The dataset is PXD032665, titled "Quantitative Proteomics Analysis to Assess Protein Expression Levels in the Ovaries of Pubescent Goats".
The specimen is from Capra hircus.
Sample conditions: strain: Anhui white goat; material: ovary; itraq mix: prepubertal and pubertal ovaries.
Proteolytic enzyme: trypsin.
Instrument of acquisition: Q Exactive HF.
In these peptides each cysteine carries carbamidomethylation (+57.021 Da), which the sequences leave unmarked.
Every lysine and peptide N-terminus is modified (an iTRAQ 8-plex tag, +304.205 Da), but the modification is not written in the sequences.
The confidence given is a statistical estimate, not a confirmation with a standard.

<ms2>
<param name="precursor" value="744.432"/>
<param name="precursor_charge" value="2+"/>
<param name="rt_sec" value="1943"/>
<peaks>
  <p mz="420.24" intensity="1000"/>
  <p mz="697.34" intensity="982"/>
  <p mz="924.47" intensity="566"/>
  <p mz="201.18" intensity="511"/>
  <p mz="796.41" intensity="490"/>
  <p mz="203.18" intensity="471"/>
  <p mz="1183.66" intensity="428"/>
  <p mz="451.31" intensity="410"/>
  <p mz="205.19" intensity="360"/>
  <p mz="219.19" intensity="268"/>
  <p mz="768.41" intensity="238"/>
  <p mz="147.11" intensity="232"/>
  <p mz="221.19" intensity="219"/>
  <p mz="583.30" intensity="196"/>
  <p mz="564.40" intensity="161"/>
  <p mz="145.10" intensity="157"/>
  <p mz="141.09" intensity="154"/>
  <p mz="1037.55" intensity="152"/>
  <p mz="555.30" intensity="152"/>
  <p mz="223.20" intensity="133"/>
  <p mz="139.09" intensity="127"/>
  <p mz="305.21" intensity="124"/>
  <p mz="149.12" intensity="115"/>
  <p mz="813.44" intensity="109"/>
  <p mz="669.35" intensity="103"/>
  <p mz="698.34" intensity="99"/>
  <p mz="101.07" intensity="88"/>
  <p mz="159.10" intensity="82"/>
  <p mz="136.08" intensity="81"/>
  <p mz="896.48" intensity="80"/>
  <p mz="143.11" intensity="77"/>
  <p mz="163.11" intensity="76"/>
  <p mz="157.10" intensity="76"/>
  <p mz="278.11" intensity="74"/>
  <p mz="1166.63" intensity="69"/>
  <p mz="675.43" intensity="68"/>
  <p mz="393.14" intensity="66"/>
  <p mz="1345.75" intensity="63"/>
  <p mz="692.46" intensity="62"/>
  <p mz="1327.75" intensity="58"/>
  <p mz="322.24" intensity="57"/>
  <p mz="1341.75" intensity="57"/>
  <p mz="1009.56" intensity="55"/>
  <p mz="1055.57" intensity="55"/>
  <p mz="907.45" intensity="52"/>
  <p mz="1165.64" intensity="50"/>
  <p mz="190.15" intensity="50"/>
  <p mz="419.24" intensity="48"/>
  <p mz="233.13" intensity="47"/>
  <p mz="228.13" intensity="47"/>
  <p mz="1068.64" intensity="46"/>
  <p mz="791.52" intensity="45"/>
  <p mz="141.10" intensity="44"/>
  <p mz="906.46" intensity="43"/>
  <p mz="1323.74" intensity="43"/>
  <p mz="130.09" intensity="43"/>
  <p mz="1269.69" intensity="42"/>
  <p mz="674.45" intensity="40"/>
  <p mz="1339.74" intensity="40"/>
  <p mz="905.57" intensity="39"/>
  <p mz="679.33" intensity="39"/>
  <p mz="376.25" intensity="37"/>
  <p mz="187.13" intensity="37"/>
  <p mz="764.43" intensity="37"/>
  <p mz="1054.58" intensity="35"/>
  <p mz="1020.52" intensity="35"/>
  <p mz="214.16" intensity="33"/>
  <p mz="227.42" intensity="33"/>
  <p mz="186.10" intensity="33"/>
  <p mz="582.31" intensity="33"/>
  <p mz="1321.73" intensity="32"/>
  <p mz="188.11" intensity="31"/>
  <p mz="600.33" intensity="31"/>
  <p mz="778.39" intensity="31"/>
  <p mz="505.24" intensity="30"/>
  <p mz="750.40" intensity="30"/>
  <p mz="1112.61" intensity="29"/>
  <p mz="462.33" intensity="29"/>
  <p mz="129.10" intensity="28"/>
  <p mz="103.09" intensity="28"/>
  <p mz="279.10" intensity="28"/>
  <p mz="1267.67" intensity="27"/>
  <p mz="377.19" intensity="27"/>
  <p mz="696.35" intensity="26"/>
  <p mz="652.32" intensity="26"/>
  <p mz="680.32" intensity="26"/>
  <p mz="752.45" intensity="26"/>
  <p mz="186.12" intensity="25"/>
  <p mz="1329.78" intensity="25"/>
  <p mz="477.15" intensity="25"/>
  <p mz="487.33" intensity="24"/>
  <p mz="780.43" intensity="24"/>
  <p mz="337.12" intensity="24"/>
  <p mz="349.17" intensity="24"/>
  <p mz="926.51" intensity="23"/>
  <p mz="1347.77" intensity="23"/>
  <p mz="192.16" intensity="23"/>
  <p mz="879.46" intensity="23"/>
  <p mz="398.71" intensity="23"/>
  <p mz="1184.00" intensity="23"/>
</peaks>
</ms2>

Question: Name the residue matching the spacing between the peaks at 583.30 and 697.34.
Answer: The peaks are 114.04 apart, matching asparagine (N) with residue mass 114.04.

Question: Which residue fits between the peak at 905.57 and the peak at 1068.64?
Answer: With a residue mass of 163.06, tyrosine (Y) matches the gap of 163.07.

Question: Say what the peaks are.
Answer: 451.31: y1 +K, 564.40: y2 +I, 692.46: y3 +Q, 791.52: y4 +V, 905.57: y5 +N, 1068.64: y6 +Y, 420.24: b1 +D, 583.30: b2 +Y, 697.34: b3 +N, 796.41: b4 +V, 924.47: b5 +Q, 1037.55: b6 +I, 674.45: y3-H2O, 675.43: y3-NH3, 679.33: b3-H2O, 680.32: b3-NH3, 778.39: b4-H2O, 906.46: b5-H2O, 1020.52: b6-NH3, 555.30: a2, 669.35: a3, 768.41: a4, 896.48: a5, 1009.56: a6, 228.13: int. VQ, 278.11: int. YN, 101.07: imm. Q, 136.08: imm. Y

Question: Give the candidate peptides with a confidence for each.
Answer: DYNVQIK
Assignment confidence: 0.99

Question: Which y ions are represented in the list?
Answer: y1, y2, y3, y4, y5 and y6.